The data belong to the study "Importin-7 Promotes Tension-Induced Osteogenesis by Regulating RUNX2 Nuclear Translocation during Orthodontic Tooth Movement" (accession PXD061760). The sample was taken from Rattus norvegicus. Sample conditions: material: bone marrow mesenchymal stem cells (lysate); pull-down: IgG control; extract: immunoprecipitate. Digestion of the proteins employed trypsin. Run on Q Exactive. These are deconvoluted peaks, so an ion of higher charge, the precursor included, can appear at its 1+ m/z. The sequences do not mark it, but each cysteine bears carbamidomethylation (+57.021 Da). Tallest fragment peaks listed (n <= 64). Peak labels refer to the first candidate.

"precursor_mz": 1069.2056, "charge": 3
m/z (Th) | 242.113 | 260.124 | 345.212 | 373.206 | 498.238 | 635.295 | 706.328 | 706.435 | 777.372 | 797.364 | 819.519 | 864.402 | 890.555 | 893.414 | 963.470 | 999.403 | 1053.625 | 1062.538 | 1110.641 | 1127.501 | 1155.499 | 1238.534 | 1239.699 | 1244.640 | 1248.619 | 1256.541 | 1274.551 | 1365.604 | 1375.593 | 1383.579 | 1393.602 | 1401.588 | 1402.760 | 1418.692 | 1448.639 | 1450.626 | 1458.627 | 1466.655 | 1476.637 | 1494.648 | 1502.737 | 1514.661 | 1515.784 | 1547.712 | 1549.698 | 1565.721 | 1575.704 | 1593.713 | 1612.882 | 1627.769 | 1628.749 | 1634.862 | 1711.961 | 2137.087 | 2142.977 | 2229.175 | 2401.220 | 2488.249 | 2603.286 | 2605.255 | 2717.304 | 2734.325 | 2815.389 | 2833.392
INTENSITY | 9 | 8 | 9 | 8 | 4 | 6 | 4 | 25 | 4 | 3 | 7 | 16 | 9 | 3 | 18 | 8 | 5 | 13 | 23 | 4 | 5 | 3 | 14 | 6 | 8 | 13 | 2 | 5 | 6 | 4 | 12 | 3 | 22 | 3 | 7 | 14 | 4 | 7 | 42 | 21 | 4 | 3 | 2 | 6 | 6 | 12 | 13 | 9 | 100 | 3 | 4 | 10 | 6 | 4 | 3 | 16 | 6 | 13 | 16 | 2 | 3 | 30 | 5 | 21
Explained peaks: y6 = 706.435 | y7 = 819.519 | y8 = 890.555 | y9 = 1053.625 | y10 = 1110.641 | y11 = 1239.699 | y12 = 1402.760 | y14 = 1612.882 | y15 = 1711.961 | y22 = 2401.220 | y23 = 2488.249 | y23++ = 1244.640 | y24 = 2603.286 | y26 = 2833.392 | b3 = 260.124 | b4 = 373.206 | b10 = 999.403 | b12 = 1155.499 | b13 = 1256.541 | b14 = 1393.602 | b15 = 1494.648 | b16 = 1593.713 | b16++ = 797.364 | y6-NH3++ = 345.212 | y25-NH3 = 2717.304 | y26-H2O = 2815.389 | b3-H2O = 242.113 | b13-H2O = 1238.534 | b14-H2O = 1375.593 | b15-H2O = 1476.637 | b16-H2O = 1575.704 | b18-H2O++ = 893.414 | a12 = 1127.501 | a14 = 1365.604 | a15 = 1466.655 | a16 = 1565.721
Call: TTGIVMDSGDGVTHTVPIYEGYALPHAILR with a sodium ion in place of a proton (+21.982 Da); the site is not settled
Reliability: 0.90
Alternatives: none